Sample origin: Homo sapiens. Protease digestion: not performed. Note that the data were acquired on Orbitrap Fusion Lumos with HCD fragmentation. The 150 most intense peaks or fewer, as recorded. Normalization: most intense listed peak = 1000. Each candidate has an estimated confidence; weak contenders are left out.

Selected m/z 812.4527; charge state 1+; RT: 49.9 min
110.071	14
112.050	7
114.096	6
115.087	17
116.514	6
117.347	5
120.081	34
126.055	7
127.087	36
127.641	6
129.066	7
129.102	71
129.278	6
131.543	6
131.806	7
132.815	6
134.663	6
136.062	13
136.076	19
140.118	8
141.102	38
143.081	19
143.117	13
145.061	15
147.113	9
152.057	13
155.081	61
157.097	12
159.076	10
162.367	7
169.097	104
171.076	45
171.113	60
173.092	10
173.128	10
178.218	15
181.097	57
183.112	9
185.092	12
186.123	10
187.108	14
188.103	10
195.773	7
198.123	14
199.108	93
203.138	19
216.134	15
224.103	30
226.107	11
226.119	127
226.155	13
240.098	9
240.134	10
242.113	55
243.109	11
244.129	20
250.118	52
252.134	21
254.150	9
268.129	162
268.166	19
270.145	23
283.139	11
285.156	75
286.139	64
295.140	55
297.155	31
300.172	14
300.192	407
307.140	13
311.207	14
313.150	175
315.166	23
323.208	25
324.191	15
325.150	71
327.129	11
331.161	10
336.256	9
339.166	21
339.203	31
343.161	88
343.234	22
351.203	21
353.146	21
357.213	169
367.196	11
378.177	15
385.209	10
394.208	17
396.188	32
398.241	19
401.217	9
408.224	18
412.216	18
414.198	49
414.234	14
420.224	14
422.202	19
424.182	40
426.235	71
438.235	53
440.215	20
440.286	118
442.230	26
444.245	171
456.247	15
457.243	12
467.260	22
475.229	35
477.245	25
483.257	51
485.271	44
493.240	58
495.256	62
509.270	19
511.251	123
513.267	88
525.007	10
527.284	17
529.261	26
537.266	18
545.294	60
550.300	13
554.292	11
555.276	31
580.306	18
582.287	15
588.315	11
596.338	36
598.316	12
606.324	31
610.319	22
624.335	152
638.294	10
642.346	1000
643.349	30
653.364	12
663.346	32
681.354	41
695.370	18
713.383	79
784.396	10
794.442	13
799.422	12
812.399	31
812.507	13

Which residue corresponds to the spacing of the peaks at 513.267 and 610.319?
For a gap of 97.052, the match is proline (P), with residue mass 97.053.

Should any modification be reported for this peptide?
Nope.

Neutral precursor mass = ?
From (m/z − 1.00728) × 1 we get 811.445 Da.

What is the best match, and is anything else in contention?
#1 VAPTSGPAL: 99%

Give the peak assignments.
* 203.138 = y2
* 300.192 = y3
* 357.213 = y4
* 444.245 = y5
* 545.294 = y6
* 642.346 = y7
* 713.383 = y8
* 171.113 = b2
* 268.166 = b3
* 456.247 = b5
* 513.267 = b6
* 610.319 = b7
* 681.354 = b8
* 339.203 = y4-H2O
* 426.235 = y5-H2O
* 527.284 = y6-H2O
* 624.335 = y7-H2O
* 695.370 = y8-H2O
* 351.203 = b4-H2O
* 438.235 = b5-H2O
* 495.256 = b6-H2O
* 663.346 = b8-H2O
* 143.117 = a2
* 485.271 = a6
* 653.364 = a8
* 794.442 = prec-H2O
* 127.087 = GP-CO internal
* 141.102 = AP-CO internal
* 145.061 = SG internal
* 155.081 = GP internal
* 169.097 = AP internal
* 181.097 = PT-H2O internal
* 199.108 = PT internal
* 224.103 = SGP-H2O internal
* 226.119 = GPA internal
* 242.113 = SGP internal
* 252.134 = APT-H2O internal
* 268.129 = PTS-H2O internal
* 270.145 = APT internal
* 286.139 = PTS internal
* 313.150 = SGPA internal
* 343.161 = PTSG internal
* 440.215 = PTSGP internal
* 511.251 = PTSGPA internal
* 643.349 = y7+i